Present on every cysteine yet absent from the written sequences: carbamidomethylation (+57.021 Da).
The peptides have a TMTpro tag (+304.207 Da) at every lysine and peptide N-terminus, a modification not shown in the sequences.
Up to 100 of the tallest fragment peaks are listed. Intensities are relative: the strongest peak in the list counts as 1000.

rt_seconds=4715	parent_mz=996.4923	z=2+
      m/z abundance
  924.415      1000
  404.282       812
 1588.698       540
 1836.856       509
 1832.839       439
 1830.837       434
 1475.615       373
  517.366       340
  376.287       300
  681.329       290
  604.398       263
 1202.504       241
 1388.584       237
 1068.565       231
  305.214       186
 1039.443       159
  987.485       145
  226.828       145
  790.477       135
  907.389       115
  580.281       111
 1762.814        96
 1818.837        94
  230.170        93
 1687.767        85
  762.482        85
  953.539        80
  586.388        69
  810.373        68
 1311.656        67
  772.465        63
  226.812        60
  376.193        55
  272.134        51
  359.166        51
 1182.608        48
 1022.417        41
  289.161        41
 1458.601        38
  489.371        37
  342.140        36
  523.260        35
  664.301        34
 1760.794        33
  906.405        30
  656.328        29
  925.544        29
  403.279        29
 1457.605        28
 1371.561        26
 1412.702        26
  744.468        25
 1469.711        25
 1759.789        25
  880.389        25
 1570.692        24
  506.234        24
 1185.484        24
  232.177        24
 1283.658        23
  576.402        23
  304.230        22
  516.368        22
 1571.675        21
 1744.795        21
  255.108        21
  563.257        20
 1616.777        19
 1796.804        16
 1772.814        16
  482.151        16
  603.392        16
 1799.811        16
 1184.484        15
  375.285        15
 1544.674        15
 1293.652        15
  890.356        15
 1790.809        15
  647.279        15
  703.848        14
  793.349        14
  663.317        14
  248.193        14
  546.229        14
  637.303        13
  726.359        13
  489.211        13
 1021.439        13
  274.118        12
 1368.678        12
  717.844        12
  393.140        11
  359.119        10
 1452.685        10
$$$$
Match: VLSWYDNETGFSNR
Est. probability: 0.99
Other candidates: none
Molecular formula: C83[13C]7H131N21[15N]2O28; Precursor error: -0.5 ppm; Intensity explained: 73%; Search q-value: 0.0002; Protein match: Glyceraldehyde-3-phosphate dehydrogenase (gapdh, Q6MP20); Measured neutral mass: 1990.970 Da; Order not fixed by the main ion series: N13-R14
Identified fragments: 272.134 y2-NH3 | 274.118 internal SW | 289.161 y2 | 305.214 cleaved tag | 359.119 internal DNE | 359.166 y3-NH3 | 376.193 y3 | 376.287 a1 | 393.140 internal YDN | 404.282 b1 | 489.371 a2 | 506.234 y4-NH3 | 517.366 b2 | 523.260 y4 | 563.257 y5-NH3 | 576.402 a3 | 580.281 y5 | 586.388 b3-H2O | 604.398 b3 | 663.317 y6-H2O | 664.301 y6-NH3 | 681.329 y6 | 762.482 a4 | 772.465 b4-H2O | 790.477 b4 | 793.349 y7-NH3 | 810.373 y7 | 906.405 y8-H2O | 907.389 y8-NH3 | 924.415 y8 | 925.544 a5 | 953.539 b5 | 987.485 p-H2O++ | 1021.439 y9-H2O | 1022.417 y9-NH3 | 1039.443 y9 | 1068.565 b6 | 1182.608 b7 | 1184.484 y10-H2O | 1185.484 y10-NH3 | 1202.504 y10 | 1283.658 a8 | 1293.652 b8-H2O | 1311.656 b8 | 1371.561 y11-NH3 | 1388.584 y11 | 1412.702 b9 | 1452.685 b10-NH3 | 1457.605 y12-H2O | 1458.601 y12-NH3 | 1469.711 b10 | 1475.615 y12 | 1570.692 y13-H2O | 1571.675 y13-NH3 | 1588.698 y13 | 1616.777 b11

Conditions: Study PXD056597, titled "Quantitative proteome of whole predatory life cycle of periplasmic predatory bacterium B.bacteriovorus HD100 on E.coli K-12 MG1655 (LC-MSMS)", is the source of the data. The sample originates from Bdellovibrio bacteriovorus HD100. Sample details: strain: HD100 and K-12 MG1655; material: cell pellet; genotype: wild type; medium: Ca/HEPES buffer. Protease for the digest: trypsin. Run on Orbitrap Fusion Lumos.